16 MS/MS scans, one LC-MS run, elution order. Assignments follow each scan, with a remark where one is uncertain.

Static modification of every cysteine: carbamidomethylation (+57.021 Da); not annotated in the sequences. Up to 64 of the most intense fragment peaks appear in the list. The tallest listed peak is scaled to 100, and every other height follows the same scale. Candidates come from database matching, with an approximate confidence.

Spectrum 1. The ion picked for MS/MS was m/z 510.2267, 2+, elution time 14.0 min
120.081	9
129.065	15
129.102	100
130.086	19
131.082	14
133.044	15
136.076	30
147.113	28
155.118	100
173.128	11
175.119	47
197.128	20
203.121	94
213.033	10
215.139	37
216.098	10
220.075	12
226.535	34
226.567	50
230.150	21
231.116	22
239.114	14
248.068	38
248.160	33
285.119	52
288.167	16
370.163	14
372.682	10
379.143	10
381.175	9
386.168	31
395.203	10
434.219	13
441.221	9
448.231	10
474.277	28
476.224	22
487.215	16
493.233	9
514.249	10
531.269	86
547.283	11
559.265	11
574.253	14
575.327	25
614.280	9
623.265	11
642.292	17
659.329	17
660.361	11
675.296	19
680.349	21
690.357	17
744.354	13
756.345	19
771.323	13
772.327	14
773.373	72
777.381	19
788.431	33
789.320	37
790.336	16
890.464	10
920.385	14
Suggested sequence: VMNTSTTHE (high)
Peak assignments: a2 = 203.121, y2 = 285.119, y3 = 386.168, b2 = 231.116, y6 = 675.296, y4 = 487.215, y8 = 920.385, y5 = 574.253, y7-H2O = 771.323

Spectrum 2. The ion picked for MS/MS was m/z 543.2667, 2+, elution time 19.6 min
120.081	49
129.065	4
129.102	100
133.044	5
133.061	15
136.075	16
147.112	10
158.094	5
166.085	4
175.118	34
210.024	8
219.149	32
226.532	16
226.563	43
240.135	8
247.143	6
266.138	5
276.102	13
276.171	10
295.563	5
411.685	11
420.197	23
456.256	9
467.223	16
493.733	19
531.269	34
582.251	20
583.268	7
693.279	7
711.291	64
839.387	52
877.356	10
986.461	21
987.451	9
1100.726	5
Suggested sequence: VFKEDYER (very high)
Peak assignments: y5 = 711.291, y6 = 839.387, imm. F = 120.081, y1 = 175.118, a2 = 219.149, y6^2 = 420.197, y7 = 986.461, y4 = 582.251, y7^2 = 493.733, imm. Y = 136.075, y3 = 467.223, y6-NH3^2 = 411.685, FK internal = 276.171, y5-H2O = 693.279, b2 = 247.143, y1-NH3 = 158.094

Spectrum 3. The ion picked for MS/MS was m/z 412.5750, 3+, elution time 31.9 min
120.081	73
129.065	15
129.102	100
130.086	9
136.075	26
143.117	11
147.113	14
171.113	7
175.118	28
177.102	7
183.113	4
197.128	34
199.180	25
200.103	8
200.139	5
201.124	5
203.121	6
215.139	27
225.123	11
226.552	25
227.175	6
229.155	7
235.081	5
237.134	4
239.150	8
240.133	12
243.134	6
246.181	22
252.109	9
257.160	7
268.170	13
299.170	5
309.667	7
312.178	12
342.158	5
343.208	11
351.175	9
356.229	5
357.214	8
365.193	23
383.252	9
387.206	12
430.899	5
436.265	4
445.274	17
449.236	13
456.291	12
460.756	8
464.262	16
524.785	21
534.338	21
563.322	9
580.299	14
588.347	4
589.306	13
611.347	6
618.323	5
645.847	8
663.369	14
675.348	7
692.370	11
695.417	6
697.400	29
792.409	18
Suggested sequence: INHVVEVAQKV (high)
Peak assignments: b3 = 365.193, y2 = 246.181, y4 = 445.274, b4 = 464.262, b6 = 692.370, y3-NH3 = 357.214, y2-NH3 = 229.155, b6-NH3 = 675.348, y3-H2O = 356.229, a2 = 200.139, y8^2 = 436.265

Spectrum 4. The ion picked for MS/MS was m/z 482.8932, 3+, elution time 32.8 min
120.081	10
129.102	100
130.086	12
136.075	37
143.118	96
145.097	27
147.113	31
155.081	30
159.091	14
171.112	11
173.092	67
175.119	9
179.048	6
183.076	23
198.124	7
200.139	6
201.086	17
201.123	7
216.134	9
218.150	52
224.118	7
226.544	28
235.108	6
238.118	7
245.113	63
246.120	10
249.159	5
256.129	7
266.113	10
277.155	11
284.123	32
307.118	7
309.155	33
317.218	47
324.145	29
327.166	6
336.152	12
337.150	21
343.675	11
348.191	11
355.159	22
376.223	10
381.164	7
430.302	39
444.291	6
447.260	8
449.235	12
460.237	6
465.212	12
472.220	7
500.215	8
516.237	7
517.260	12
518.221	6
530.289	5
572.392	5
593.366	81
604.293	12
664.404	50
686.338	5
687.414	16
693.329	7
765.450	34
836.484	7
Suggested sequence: GIWHGYESGSKPE (moderate)
Peak assignments: a2 = 143.118, y2 = 245.113, imm. Y = 136.075, imm. W = 159.091, y5 = 517.260, y6 = 604.293, b2 = 171.112, y4 = 460.237

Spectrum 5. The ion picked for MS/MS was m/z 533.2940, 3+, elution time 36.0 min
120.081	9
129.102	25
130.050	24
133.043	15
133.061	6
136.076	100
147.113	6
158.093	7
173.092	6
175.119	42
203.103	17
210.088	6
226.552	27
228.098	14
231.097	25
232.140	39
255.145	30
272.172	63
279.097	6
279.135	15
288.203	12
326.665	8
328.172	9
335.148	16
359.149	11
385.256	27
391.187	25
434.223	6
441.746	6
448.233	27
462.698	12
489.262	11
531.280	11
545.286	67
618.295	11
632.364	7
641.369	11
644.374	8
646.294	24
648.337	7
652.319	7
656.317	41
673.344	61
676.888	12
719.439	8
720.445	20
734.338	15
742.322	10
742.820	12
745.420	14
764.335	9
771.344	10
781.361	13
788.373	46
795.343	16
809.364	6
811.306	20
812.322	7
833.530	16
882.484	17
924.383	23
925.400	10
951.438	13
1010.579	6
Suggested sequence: GSTAGTIKHTINELR (high)
Peak assignments: y1 = 175.119, y7 = 882.484, b3-H2O = 228.098, y6 = 745.420, y2 = 288.203, y12^2 = 676.888, y11^2 = 641.369, y4 = 531.280, y5 = 644.374, y11-H2O^2 = 632.364, y1-NH3 = 158.093, y7^2 = 441.746, y8 = 1010.579

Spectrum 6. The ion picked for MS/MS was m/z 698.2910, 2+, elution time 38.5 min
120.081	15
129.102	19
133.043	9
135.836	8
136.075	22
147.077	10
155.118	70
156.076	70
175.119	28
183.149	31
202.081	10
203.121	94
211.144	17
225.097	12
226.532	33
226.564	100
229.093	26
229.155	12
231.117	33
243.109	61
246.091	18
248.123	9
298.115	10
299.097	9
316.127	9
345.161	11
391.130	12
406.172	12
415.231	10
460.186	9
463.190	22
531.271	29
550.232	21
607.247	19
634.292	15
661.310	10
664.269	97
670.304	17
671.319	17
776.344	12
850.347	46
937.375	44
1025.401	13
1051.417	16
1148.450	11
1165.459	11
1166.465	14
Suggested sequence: VMNNSWGGSGYSH (very high)
Peak assignments: y7 = 664.269, a2 = 203.121, y1 = 156.076, y2 = 243.109, y8 = 850.347, y9 = 937.375, b2 = 231.117, NN internal = 229.093, y4 = 463.190, imm. Y = 136.075, y5 = 550.232, y6 = 607.247, MN internal = 246.091, y10 = 1051.417, y11+i = 1166.465, y2-H2O = 225.097, y3 = 406.172, y11 = 1165.459, y11-NH3 = 1148.450, b3 = 345.161, NS internal = 202.081, NNS-H2O internal = 298.115, NNS internal = 316.127, y9-H2O^2 = 460.186

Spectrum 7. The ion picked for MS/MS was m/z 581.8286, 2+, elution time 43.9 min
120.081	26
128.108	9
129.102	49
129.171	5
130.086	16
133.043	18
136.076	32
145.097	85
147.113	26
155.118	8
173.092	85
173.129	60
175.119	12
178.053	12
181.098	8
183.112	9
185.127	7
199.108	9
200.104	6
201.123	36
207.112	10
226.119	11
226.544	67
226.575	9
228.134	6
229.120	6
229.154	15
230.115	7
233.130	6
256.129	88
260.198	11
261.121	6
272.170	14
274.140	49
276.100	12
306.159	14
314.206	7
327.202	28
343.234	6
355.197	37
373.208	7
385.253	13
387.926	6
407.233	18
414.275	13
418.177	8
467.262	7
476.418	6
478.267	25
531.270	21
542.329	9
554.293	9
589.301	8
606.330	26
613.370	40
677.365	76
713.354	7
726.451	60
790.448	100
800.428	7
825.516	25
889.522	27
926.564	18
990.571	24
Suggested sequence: TATVLAQAM[+15.9949]IK (very high)
Peak assignments: y7 = 790.448, b3-H2O = 256.129, a2 = 145.097, b2 = 173.092, y6 = 677.365, y7-CH4SO = 726.451, TV-CO internal = 173.129, b3 = 274.140, y1-H2O = 129.102, y6-CH4SO = 613.370, b4-H2O = 355.197, TV internal = 201.123, y8 = 889.522, y5 = 606.330, y1 = 147.113, y4 = 478.267, y8-CH4SO = 825.516, y9 = 990.571, y9-CH4SO = 926.564, y3 = 407.233, y1-NH3 = 130.086, y2 = 260.198, y5-CH4SO = 542.329, TV-H2O internal = 183.112, AQAM[+15.9949] internal = 418.177, y5-NH3 = 589.301, TVL internal = 314.206, LA internal = 185.127, b4 = 373.208, AQ internal = 200.104, y3-CH4SO = 343.234

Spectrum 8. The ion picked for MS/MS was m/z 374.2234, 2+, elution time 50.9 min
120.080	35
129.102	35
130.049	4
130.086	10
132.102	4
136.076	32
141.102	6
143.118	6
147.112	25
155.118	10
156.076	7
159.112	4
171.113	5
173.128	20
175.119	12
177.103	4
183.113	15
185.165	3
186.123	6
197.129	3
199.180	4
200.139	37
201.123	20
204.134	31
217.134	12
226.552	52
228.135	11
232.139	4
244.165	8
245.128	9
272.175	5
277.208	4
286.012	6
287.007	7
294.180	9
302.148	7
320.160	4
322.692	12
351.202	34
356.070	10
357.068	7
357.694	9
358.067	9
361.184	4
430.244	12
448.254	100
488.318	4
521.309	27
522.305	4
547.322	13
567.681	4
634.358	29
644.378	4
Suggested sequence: ISVPFGK (very high)
Peak assignments: y4 = 448.254, imm. F = 120.080, y1-H2O = 129.102, y3 = 351.202, y2 = 204.134, y6 = 634.358, y1 = 147.112, a2 = 173.128, b2 = 201.123, b2-H2O = 183.113, y5 = 547.322, PF-CO internal = 217.134, y4-H2O = 430.244, y1-NH3 = 130.086, PF internal = 245.128, PFG internal = 302.148, y2-H2O = 186.123, VP internal = 197.129

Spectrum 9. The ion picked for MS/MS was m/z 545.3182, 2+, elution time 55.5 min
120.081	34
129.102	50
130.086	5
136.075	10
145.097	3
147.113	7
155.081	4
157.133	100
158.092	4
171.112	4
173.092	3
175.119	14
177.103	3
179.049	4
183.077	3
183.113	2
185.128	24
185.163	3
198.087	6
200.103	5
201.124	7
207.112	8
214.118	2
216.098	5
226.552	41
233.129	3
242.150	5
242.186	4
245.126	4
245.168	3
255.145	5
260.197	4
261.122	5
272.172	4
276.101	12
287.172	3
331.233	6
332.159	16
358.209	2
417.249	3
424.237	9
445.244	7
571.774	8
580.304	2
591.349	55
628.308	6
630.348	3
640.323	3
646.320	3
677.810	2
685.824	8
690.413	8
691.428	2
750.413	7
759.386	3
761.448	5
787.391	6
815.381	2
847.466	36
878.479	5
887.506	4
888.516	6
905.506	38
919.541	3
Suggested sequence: AIGSAVPYALK (very high)
Peak assignments: a2 = 157.133, y5 = 591.349, y1-H2O = 129.102, y9 = 905.506, b2 = 185.128, PYA internal = 332.159, imm. Y = 136.075, y6 = 690.413, y1 = 147.113, PYAL internal = 445.244, GSA-H2O internal = 198.087, y3 = 331.233, PY internal = 261.122, y1-NH3 = 130.086, GSA internal = 216.098, b3 = 242.150, y7 = 761.448, y2 = 260.197, IG internal = 171.112, y2-H2O = 242.186, PY-CO internal = 233.129

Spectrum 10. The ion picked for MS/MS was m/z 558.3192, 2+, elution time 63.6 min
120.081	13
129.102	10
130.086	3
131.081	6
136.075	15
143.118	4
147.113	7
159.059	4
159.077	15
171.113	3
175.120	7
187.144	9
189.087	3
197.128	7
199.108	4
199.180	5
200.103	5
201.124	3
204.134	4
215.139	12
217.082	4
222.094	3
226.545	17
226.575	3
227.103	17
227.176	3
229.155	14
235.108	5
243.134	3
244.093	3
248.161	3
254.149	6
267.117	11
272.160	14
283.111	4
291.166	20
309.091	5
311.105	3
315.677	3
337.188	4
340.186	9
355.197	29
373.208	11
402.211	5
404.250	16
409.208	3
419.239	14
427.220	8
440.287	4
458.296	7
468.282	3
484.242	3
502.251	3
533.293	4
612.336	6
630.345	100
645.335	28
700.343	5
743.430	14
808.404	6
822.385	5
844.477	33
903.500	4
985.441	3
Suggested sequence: TGITIPEISGK (very high)
Peak assignments: y6 = 630.345, y8 = 844.477, b4-H2O = 355.197, y3 = 291.166, PE internal = 227.103, y4 = 404.250, b2 = 159.077, y7 = 743.430, b3 = 272.160, IT internal = 215.139, b4 = 373.208, y1-H2O = 129.102, IT-CO internal = 187.144, IPE internal = 340.186, PEIS internal = 427.220, IT-H2O internal = 197.128, y1 = 147.113, b3-H2O = 254.149, a2 = 131.081, y6-H2O = 612.336, GI-CO internal = 143.118, y5 = 533.293, PE-CO internal = 199.108, y2 = 204.134, y6^2 = 315.677, y1-NH3 = 130.086, b5-H2O = 468.282, GI internal = 171.113, IS internal = 201.124, PEISG internal = 484.242, EI internal = 243.134

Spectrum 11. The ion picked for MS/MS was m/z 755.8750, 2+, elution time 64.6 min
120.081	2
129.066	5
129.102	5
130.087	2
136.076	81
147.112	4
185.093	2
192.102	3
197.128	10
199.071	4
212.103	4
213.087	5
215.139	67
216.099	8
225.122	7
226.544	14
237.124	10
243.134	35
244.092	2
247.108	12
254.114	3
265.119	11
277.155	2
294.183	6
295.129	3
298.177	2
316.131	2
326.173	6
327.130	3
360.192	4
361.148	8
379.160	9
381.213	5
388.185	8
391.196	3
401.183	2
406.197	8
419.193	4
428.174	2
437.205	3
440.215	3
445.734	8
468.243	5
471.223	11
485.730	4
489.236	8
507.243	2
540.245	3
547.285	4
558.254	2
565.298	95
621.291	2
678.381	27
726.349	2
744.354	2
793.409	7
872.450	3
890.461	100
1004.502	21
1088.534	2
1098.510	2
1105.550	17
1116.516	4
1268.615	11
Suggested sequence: EIYTNPDIPSSFK (very high)
Peak assignments: y8 = 890.461, y5 = 565.298, imm. Y = 136.076, a2 = 215.139, b2 = 243.134, y6 = 678.381, y9 = 1004.502, y10 = 1105.550, YT-H2O internal = 247.108, YT internal = 265.119, y11 = 1268.615, YT-CO internal = 237.124, YTN internal = 379.160, y8^2 = 445.734, b3-H2O = 388.185, YTN-H2O internal = 361.148, b4-H2O = 489.236, b3 = 406.197, TN internal = 216.099, y7 = 793.409, b2-H2O = 225.122, PDI internal = 326.173, y2 = 294.183, PD internal = 213.087, y1-H2O = 129.102, y3 = 381.213, y4 = 468.243, y5-H2O = 547.285, y1 = 147.112, NP internal = 212.103, PSSF internal = 419.193, y8-H2O = 872.450, NPD internal = 327.130, NPDI internal = 440.215, y1-NH3 = 130.087, IPS internal = 298.177, b4 = 507.243, y10-NH3 = 1088.534, y2-NH3 = 277.155, imm. F = 120.081, b5 = 621.291, TNPD internal = 428.174, PS internal = 185.093

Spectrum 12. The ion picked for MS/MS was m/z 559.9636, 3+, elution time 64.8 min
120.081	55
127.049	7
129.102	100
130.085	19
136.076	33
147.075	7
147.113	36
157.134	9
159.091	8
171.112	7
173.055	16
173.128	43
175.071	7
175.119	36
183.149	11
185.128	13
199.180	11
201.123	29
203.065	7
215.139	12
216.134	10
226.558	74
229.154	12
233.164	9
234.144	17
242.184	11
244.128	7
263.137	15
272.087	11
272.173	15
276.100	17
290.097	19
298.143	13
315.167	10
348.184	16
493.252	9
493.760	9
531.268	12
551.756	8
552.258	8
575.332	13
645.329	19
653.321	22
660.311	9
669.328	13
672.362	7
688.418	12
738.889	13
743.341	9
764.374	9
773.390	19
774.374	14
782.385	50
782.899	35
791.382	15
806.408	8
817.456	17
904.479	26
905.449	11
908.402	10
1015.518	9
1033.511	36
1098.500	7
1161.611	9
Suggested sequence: ISDSLKELENSLNSK via the M+1 peak (very high)
Peak assignments: y1-H2O = 129.102, y14^2 = 782.385, a2 = 173.128, y1 = 147.113, y9 = 1033.511, b2 = 201.123, y8 = 904.479, SDS internal = 290.097, y6-NH3 = 645.329, y1-NH3 = 130.085, b7 = 773.390, y2 = 234.144, y3 = 348.184, y7 = 791.382, y7-NH3 = 774.374, b3-H2O = 298.143, y13^2 = 738.889, y5-NH3 = 531.268, SDS-H2O internal = 272.087, NSL internal = 315.167, y2-H2O = 216.134, y10 = 1161.611, b9 = 1015.518, y12-H2O^2 = 672.362

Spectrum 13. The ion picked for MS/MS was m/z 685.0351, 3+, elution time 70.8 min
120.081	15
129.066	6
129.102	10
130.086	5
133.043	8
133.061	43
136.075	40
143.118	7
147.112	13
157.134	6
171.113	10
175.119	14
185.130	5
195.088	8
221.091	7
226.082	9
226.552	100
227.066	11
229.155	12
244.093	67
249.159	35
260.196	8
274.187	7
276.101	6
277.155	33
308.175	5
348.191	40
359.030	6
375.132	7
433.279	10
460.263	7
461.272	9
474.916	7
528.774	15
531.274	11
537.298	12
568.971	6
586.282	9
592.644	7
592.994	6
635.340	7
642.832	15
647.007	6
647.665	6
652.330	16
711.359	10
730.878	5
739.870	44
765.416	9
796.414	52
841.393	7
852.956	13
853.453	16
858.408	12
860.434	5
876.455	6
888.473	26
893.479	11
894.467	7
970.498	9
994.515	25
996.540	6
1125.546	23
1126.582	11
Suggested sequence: LYAILGHLDVVPEGDRER via the M+1 peak (very high)
Peak assignments: y14^2 = 796.414, y13^2 = 739.870, imm. Y = 136.075, b3 = 348.191, a2 = 249.159, b2 = 277.155, y16^2 = 888.473, y15^2+i = 853.453, y9^2 = 528.774, y11^2 = 642.832, y1 = 175.119, y15^2 = 852.956, y7 = 858.408, y12^2 = 711.359, a4 = 433.279, b4 = 461.272, y3 = 460.263, y15^3 = 568.971, y17^3 = 647.007

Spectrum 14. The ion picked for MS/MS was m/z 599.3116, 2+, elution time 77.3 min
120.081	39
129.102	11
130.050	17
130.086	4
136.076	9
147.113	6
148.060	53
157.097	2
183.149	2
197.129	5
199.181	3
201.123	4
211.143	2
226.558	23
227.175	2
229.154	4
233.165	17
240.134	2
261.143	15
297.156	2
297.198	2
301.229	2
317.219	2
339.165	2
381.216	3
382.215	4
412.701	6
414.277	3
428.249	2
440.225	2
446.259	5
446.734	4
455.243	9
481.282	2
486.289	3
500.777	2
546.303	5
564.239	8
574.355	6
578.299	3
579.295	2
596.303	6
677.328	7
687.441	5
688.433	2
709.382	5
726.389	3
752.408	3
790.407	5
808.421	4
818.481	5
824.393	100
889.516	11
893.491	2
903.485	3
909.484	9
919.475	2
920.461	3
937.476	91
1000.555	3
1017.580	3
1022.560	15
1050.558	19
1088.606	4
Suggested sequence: FLERYDLLE (high)
Peak assignments: b6 = 824.393, b7 = 937.476, y1 = 148.060, imm. F = 120.081, b8 = 1050.558, a2 = 233.165, y1-H2O = 130.050, a8 = 1022.560, y2 = 261.143, a7 = 909.484, imm. Y = 136.076, ERYD internal = 564.239, b6^2 = 412.701, b4 = 546.303, y6-H2O = 790.407, y6 = 808.421, LL-CO internal = 199.181, b7-H2O = 919.475, LL internal = 227.175

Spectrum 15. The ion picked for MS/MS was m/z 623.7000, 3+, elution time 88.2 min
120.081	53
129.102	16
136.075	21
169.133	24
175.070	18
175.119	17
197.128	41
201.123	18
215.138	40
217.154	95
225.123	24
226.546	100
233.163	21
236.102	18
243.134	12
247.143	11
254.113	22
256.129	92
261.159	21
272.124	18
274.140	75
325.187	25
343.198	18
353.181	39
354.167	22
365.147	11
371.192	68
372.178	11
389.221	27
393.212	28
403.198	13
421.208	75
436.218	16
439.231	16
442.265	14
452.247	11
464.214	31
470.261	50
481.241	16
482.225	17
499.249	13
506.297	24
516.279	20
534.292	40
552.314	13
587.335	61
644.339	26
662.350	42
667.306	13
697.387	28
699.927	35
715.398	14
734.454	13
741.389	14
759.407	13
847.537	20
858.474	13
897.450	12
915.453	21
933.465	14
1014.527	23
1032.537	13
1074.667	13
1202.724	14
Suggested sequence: ELEVPVQNILFAQIKK (high)
Peak assignments: imm. F = 120.081, a2 = 215.138, y12^2 = 699.927, b2-H2O = 225.123, b3-H2O = 354.167, y7 = 847.537, y1-H2O = 129.102, y10 = 1202.724, y6 = 734.454, y9 = 1074.667, b2 = 243.134, b3 = 372.178

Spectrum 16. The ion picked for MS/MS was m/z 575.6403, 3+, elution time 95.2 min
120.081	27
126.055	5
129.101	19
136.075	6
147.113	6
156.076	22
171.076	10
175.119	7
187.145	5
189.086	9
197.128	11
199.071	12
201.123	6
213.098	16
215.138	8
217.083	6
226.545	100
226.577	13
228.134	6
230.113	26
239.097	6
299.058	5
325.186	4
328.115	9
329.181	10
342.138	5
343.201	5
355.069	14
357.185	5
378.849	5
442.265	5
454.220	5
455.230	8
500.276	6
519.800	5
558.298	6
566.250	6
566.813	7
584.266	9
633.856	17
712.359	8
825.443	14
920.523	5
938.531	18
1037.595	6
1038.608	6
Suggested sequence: ESEITQVILKELEGH (very high)
Peak assignments: y1 = 156.076, y8 = 938.531, y11^2 = 633.856, y2 = 213.098, y7 = 825.443, b2-H2O = 199.071, TQV internal = 329.181, y5 = 584.266, b3-H2O = 328.115, a2 = 189.086, y6 = 712.359, y4 = 455.230, y9 = 1037.595, y5-H2O = 566.250, b2 = 217.083, y3 = 342.138, y8-H2O = 920.523, ITQV internal = 442.265

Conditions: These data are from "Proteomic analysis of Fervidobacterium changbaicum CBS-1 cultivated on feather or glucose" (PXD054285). Sample species: Fervidobacterium changbaicum. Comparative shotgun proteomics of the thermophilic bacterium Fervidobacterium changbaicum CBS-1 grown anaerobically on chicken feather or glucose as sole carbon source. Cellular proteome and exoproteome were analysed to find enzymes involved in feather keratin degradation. Experimental condition: strain: CBS-1; genome: CP026721. The protease used was trypsin. Mass spectrometer: Orbitrap Exploris 480.